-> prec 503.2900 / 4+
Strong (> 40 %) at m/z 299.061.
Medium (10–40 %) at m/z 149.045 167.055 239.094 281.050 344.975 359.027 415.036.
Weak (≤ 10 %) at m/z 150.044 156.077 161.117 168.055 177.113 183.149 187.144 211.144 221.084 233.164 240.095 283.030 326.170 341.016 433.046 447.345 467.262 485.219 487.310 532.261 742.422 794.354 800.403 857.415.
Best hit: KTLQDQTLVQIFKPLTH, 30%
Measured neutral mass: 2009.131 Da
Labelled peaks: 156.08 y1 | 467.26 y4 | 742.42 y6

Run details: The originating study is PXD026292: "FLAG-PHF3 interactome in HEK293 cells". The sample was prepared from Homo sapiens. The sample: strain: HEK293T; material: cells (anti-FLAG immunoprecipitate); time: 48 h after transfection. For digestion, trypsin was used. Instrument: Q Exactive (fragmentation by HCD).